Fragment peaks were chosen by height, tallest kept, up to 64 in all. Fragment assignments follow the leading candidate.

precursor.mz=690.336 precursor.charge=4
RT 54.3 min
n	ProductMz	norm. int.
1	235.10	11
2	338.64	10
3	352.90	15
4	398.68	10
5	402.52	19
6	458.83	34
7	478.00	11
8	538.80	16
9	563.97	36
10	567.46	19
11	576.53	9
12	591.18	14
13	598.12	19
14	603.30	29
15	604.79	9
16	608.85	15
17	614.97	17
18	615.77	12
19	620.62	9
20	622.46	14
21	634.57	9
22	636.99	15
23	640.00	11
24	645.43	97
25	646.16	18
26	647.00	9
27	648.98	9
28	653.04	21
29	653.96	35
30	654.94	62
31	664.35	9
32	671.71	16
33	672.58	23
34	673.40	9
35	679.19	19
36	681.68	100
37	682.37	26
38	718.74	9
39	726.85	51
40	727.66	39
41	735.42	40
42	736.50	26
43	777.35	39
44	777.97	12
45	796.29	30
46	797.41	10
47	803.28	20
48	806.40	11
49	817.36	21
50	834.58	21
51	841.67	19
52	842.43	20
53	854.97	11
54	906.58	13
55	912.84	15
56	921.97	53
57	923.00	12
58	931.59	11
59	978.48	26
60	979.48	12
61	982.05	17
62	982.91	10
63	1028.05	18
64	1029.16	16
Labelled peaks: 352.90 = b(6)^2, 402.52 = b(7)^2, 458.83 = b(8)^2, 538.80 = b(9)^2, 563.97 = y(11)^2 or b(14)^3, 591.18 = b(5), 598.12 = y(5), 603.30 = b(10)^2, 645.43 = y(12)^2, 653.96 = b(11)^2, 654.94 = b(17)^3, 682.37 = y(6)-NH3, 726.85 = y(13)^2, 735.42 = b(12)^2, 777.35 = y(14)^2, 796.29 = y(7), 797.41 = y(7) 13C, 803.28 = b(7), 921.97 = y(16)^2, 931.59 = b(16)^2, 978.48 = y(17)^2, 982.05 = b(17)^2, 1028.05 = y(18)^2
Peptide: KEPHVIVLC[+57.0215]ETYYGDGTPTATNHR
Match probability: 99%
Modified residues: carbamidomethylation on C9
Formula: C120H184N34O39S
Share of listed intensity explained: 51%
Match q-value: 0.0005
Protein match: glutamine synthetase (A0A220K8L0)
Precursor neutral mass: 2757.315 Da
Residues the ladder does not order: K1-V5, Y13-G16, P18-T19, A20-R24

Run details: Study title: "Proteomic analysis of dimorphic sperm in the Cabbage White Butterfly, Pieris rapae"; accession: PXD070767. Taxonomy: Pieris rapae rapae. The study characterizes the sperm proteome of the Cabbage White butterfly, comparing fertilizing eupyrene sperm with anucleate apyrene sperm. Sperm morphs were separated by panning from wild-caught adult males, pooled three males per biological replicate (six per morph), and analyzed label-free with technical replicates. Sample conditions: health: wild-caught adult male. Digestion enzyme: trypsin. Acquisition: CID on Orbitrap Fusion Lumos. Fragment tolerance: 0.5 m/z.